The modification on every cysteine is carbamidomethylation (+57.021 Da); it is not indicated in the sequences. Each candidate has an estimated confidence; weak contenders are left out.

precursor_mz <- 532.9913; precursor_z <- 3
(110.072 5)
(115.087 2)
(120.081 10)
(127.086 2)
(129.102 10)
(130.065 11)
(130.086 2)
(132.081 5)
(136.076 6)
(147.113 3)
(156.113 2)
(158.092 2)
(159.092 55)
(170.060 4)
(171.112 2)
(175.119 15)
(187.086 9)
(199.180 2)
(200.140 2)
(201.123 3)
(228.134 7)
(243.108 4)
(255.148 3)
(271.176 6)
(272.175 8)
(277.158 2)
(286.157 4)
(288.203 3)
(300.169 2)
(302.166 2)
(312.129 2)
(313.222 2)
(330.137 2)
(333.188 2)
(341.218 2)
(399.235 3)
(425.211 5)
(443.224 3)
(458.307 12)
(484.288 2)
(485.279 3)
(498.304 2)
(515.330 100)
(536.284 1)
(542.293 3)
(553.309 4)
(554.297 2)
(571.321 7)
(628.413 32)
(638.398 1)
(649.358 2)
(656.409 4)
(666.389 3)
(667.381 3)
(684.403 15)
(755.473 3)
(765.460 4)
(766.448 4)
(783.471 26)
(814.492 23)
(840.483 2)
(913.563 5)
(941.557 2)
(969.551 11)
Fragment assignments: 175.119 = y1 | 288.203 = y2 | 458.307 = y4 | 515.330 = y5 | 628.413 = y6 | 814.492 = y7 | 913.563 = y8 | 484.288 = b4 | 571.321 = b5 | 684.403 = b6 | 783.471 = b7 | 969.551 = b8 | 485.279 = b8^2+ | 158.092 = y1-17 | 271.176 = y2-17 | 498.304 = y5-17 | 399.235 = y7-17^2+ | 553.309 = b5-18 | 554.297 = b5-17 | 277.158 = b5-18^2+ | 666.389 = b6-18 | 667.381 = b6-17 | 765.460 = b7-18 | 766.448 = b7-17 | 656.409 = a6 | 755.473 = a7 | 941.557 = a8 | 171.112 = internal IG | 200.140 = internal IN-28 | 201.123 = internal SI | 228.134 = internal IN | 243.108 = internal NQ | 272.175 = internal WI-28 | 286.157 = internal VW | 300.169 = internal WI | 341.218 = internal IGGI | 443.224 = internal INQS | 159.092 = immonium W
Match: KINQSIVWIGGILR
Confidence in the match: firm
Molecular formula: C74H125N21O18 | Mass error: +0.6 ppm | Cleavages seen: 9 of 13 | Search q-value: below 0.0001 | Source protein: Proteoglycan 3 (Prg3, Q9JL95) | Organism: Mus musculus | Order not fixed by the main ion series: K1-Q4, G11-I12

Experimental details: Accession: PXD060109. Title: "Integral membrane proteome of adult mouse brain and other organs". Derived from Mus musculus. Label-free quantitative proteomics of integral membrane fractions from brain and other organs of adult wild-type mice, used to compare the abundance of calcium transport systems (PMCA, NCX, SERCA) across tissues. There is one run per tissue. Conditions of this sample: genotype: wild type; material: spleen; extract: integral membrane fraction (carbonate-extracted); time: adult. Proteolysis was carried out with trypsin.